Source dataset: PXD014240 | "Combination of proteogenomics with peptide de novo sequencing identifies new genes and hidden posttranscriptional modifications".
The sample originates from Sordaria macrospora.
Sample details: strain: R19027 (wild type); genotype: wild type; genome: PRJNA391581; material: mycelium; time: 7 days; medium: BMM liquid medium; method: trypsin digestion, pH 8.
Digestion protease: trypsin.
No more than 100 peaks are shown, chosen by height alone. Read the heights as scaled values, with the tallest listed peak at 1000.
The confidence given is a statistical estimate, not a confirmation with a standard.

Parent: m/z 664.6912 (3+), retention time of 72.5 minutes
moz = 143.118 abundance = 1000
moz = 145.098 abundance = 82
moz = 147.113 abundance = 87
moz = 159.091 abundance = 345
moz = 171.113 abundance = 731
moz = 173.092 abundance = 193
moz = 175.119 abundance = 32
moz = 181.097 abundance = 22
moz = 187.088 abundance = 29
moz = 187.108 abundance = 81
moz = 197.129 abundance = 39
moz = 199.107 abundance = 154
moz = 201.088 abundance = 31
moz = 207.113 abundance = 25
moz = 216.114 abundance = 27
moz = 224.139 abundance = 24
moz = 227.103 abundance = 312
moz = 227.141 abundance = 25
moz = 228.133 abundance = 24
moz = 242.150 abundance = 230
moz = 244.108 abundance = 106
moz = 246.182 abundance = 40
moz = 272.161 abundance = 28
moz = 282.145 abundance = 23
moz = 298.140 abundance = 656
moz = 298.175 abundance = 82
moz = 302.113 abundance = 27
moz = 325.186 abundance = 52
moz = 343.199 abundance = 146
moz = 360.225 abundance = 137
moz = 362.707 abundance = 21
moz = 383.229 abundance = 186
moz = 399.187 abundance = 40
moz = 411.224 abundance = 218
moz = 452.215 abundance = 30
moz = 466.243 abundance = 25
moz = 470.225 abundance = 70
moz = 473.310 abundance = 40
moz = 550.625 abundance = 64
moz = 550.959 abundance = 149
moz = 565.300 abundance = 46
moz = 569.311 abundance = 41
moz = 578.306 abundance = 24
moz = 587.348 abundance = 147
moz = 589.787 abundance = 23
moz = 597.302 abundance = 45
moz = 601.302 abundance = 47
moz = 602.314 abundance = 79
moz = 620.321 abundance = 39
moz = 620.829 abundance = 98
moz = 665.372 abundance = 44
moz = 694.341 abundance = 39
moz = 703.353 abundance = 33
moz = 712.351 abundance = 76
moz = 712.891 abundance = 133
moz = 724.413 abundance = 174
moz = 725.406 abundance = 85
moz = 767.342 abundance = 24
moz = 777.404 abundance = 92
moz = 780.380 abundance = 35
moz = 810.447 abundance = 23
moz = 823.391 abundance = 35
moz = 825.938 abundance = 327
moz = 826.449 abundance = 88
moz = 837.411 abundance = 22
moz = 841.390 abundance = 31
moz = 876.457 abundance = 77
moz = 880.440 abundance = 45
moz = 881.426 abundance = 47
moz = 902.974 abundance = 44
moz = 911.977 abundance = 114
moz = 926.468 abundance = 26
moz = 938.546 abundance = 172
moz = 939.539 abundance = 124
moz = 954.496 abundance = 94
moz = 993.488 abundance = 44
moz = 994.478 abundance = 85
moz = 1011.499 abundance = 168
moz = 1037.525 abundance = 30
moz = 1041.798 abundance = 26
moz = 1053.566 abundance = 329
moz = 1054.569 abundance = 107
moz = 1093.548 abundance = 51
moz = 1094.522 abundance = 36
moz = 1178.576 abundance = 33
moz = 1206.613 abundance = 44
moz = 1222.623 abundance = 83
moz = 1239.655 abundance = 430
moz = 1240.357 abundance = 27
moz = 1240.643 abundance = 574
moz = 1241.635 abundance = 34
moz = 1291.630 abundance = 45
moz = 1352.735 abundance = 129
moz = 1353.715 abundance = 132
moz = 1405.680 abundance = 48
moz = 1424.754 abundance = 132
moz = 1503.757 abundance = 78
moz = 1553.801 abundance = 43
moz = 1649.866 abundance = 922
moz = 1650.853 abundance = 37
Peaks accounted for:
147.113: y1 +K
246.182: y2 +V
360.225: y3 +N
473.310: y4 +I
587.348: y5 +N
724.413: y6 +H
362.707: y6²⁺
938.546: y8 +LT
1053.566: y9 +D
1239.655: y10 +W
620.321: y10²⁺
1352.735: y11 +I
1649.866: y14 +PEA
171.113: b2 +AV
242.150: b3 +A
343.199: b4 +T
703.353: b13²⁺
1222.623: y10-NH3
902.974: y16-NH3²⁺
224.139: b3-H2O
325.186: b4-H2O
694.341: b13-H2O²⁺
143.118: a2
145.098: internal AT-CO
173.092: internal AT
181.097: internal TP-H2O
199.107: internal TP
201.088: internal EA
227.103: internal PE
228.133: internal NI
272.161: internal VAT
298.140: internal PEA
302.113: internal WD
399.187: internal ATPE
411.224: internal PEAI
466.243: internal LTHN
597.302: internal PEAIW
159.091: W immonium
1054.569: y9+i
Likeliest peptide: AVATPEAIWDLTHNINVK
Confidence: 0.99
Modified residues: none
Formula: C90H142N24O27
Error: +2.1 ppm
Share of listed intensity explained: 62%
Cleavages seen: 13 of 17
Measured neutral mass: 1991.052 Da
Order not shown by the fragments: A1-V2, P5-A7, L11-T12